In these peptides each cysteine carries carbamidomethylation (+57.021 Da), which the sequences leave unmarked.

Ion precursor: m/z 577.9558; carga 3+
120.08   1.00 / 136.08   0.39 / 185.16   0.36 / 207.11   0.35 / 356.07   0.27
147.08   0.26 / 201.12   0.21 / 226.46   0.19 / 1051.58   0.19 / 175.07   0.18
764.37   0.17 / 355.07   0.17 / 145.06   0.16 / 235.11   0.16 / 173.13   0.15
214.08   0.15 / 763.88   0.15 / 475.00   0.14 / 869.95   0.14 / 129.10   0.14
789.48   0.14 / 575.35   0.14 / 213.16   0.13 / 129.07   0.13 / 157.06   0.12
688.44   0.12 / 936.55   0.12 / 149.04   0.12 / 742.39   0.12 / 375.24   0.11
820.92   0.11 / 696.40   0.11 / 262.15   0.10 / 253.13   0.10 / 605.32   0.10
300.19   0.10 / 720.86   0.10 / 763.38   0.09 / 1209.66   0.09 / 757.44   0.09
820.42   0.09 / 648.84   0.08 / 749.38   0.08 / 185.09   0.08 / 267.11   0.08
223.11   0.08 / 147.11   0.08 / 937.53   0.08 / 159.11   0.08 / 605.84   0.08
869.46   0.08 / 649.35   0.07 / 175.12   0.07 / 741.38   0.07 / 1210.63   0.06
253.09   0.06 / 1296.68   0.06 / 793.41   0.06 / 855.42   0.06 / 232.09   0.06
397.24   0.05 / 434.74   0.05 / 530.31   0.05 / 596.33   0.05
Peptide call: FSGSGSETDFTLKISR
Assignment confidence: high, 90%
Bonds covered: 7 of 15; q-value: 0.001; Neutral mass: 1730.846 Da; Order not fixed by the main ion series: F1-S2, S4-G5, E7-K13
Annotation:
120.08   1.00 (Imm-F) / 136.08   0.39 (unassigned) / 185.16   0.36 (unassigned) / 207.11   0.35 (a2) / 356.07   0.27 (unassigned)
147.08   0.26 (unassigned) / 201.12   0.21 (unassigned) / 226.46   0.19 (unassigned) / 1051.58   0.19 (unassigned) / 175.07   0.18 (unassigned)
764.37   0.17 (unassigned) / 355.07   0.17 (unassigned) / 145.06   0.16 (unassigned) / 235.11   0.16 (b2) / 173.13   0.15 (unassigned)
214.08   0.15 (internal-SGS-H2O) / 763.88   0.15 (unassigned) / 475.00   0.14 (unassigned) / 869.95   0.14 (unassigned) / 129.10   0.14 (unassigned)
789.48   0.14 (unassigned) / 575.35   0.14 (unassigned) / 213.16   0.13 (unassigned) / 129.07   0.13 (unassigned) / 157.06   0.12 (unassigned)
688.44   0.12 (unassigned) / 936.55   0.12 (unassigned) / 149.04   0.12 (unassigned) / 742.39   0.12 (unassigned) / 375.24   0.11 (y3)
820.92   0.11 (unassigned) / 696.40   0.11 (unassigned) / 262.15   0.10 (y2) / 253.13   0.10 (unassigned) / 605.32   0.10 (y10 2+)
300.19   0.10 (unassigned) / 720.86   0.10 (y13 2+) / 763.38   0.09 (unassigned) / 1209.66   0.09 (y10) / 757.44   0.09 (unassigned)
820.42   0.09 (unassigned) / 648.84   0.08 (y11 2+) / 749.38   0.08 (y14 2+) / 185.09   0.08 (unassigned) / 267.11   0.08 (unassigned)
223.11   0.08 (unassigned) / 147.11   0.08 (unassigned) / 937.53   0.08 (unassigned) / 159.11   0.08 (unassigned) / 605.84   0.08 (unassigned)
869.46   0.08 (unassigned) / 649.35   0.07 (unassigned) / 175.12   0.07 (y1) / 741.38   0.07 (unassigned) / 1210.63   0.06 (unassigned)
253.09   0.06 (unassigned) / 1296.68   0.06 (y11) / 793.41   0.06 (unassigned) / 855.42   0.06 (unassigned) / 232.09   0.06 (internal-SGS)
397.24   0.05 (unassigned) / 434.74   0.05 (unassigned) / 530.31   0.05 (unassigned) / 596.33   0.05 (y10-H2O 2+)

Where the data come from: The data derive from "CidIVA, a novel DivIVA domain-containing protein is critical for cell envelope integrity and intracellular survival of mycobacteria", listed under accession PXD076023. The study examines the function of DivIVA-domain proteins of Mycobacterium smegmatis, here the interaction partners of Msm5083 in lipid biogenesis. Anti-FLAG immunoprecipitates from a strain expressing 3XFLAG-tagged Msm5083 and from a control strain carrying the empty 3XFLAG vector, both grown 12 h, were compared in four biological replicates each. Sample conditions: organism: Mycobacterium smegmatis; material: cell lysate immunoprecipitate; treatment: anti-FLAG pull-down; time: 12 h growth. enzyme=trypsin. Instrument: orbitrap; fragmentation: HCD.